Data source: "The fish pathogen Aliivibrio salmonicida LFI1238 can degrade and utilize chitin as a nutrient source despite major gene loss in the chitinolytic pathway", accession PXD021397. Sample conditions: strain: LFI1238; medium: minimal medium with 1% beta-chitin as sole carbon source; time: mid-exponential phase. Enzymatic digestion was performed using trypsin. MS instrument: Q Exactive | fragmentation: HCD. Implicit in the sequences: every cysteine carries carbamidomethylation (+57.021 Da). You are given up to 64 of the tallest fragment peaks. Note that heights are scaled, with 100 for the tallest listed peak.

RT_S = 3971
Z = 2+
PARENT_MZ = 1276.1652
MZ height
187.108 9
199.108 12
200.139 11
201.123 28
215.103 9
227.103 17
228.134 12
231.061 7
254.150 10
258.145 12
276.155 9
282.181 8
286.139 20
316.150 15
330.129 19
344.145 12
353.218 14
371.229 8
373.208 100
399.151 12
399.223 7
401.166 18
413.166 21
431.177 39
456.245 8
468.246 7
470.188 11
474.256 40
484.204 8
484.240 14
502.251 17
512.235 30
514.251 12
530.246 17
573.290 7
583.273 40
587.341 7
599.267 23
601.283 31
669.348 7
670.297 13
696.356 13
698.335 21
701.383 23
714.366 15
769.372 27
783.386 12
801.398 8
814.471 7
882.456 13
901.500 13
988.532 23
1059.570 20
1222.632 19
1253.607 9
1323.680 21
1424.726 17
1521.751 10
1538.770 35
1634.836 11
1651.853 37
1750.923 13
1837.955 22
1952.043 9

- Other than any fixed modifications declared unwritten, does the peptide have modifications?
  No, nothing to report.

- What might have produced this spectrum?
  SLDDVALSVINTTYASSLNLTPEK
Confidence: 99%

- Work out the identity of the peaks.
  187.108 internal SV; 199.108 internal TP; 200.139 internal IN-CO; 201.123 b2; 215.103 internal DV; 227.103 internal PE; 228.134 internal IN; 231.061 internal DD; 258.145 y2-H2O; 276.155 y2; 286.139 internal DVA; 316.150 b3; 330.129 internal DDV; 344.145 internal LDD; 371.229 internal VALS; 373.208 y3; 399.223 internal DVAL; 401.166 internal DDVA; 413.166 b4-H2O; 431.177 b4; 456.245 y4-H2O; 474.256 y4; 502.251 a5; 512.235 b5-H2O; 530.246 b5; 573.290 a6; 583.273 b6-H2O; 587.341 y5; 601.283 b6; 696.356 b7-H2O; 701.383 y6; 714.366 b7; 783.386 b8-H2O; 801.398 b8; 814.471 y7; 882.456 b9-H2O; 901.500 y8; 988.532 y9; 1059.570 y10; 1222.632 y11; 1323.680 y12; 1424.726 y13; 1521.751 y14-NH3; 1538.770 y14; 1634.836 y15-NH3; 1651.853 y15; 1750.923 y16; 1837.955 y17

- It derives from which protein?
  Lipoprotein (metQ, B6EHZ4), residues 190 to 213.

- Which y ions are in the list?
  y2, y3, y4, y5, y6, y7, y8, y9, y10, y11, y12, y13, y14, y15, y16 and y17.